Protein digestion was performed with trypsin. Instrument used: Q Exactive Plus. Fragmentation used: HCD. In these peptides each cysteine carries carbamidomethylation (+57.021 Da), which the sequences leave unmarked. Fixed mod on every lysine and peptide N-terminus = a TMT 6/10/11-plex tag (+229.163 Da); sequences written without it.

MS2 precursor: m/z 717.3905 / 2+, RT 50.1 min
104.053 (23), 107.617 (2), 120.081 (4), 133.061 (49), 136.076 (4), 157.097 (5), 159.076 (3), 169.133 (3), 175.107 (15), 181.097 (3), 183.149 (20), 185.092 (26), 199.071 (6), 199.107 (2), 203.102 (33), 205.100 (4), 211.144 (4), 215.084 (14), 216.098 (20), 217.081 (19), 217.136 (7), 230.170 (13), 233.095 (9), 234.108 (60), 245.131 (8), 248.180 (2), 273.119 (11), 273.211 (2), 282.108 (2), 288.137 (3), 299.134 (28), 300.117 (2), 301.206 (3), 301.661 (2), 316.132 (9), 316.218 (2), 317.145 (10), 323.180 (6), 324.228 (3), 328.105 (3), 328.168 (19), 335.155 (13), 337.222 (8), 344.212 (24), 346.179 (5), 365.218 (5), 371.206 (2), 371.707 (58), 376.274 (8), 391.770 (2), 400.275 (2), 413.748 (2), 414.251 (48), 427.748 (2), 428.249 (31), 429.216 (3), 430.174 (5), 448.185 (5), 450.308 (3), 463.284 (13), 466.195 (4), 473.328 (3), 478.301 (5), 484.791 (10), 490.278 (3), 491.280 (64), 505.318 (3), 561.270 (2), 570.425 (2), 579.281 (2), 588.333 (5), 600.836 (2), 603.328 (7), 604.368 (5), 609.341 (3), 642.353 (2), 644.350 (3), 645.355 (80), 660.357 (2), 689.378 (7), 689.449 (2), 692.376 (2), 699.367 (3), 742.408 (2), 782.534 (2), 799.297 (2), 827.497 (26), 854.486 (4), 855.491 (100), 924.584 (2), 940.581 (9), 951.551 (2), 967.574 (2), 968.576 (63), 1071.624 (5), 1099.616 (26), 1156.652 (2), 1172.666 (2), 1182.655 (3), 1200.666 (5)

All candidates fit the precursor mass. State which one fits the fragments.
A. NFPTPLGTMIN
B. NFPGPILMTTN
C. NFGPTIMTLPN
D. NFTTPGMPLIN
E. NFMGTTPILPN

NFPGPILMTTN, listed as B. Matches among the b and y ions: 5 for A, 14 for B, 4 for C, 4 for D and 3 for E.

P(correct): 0.99
Matched peaks:
| m/z | ion |
|---|---|
| 104.053 | imm M |
| 120.081 | imm F |
| 133.061 | y1 |
| 175.107 | int(TT-CO) |
| 183.149 | int(PI-CO) |
| 185.092 | int(TT-H2O) |
| 203.102 | int(TT) |
| 205.100 | int(MT-CO) |
| 211.144 | int(PI) |
| 215.084 | int(MT-H2O) |
| 216.098 | y2-H2O |
| 217.081 | y2-NH3 |
| 217.136 | int(LM-CO) |
| 230.170 | whole tag |
| 233.095 | int(MT) |
| 234.108 | y2 |
| 245.131 | int(LM) |
| 316.218 | a1 |
| 317.145 | y3-H2O |
| 324.228 | int(PIL) |
| 328.168 | int(LMT-H2O) |
| 335.155 | y3 |
| 344.212 | b1 |
| 346.179 | int(LMT) |
| 365.218 | int(PGPI) |
| 448.185 | y4-H2O |
| 463.284 | a2 |
| 466.195 | y4 |
| 478.301 | int(PGPIL) |
| 491.280 | b2 |
| 561.270 | y5-H2O |
| 579.281 | y5 |
| 588.333 | b3 |
| 609.341 | int(PGPILM) |
| 645.355 | b4 |
| 742.408 | b5 |
| 827.497 | a6 |
| 855.491 | b6 |
| 940.581 | a7 |
| 951.551 | b7-NH3 |
| 968.576 | b7 |
| 1071.624 | a8 |
| 1099.616 | b8 |
| 1172.666 | a9 |
| 1182.655 | b9-H2O |
| 1200.666 | b9 |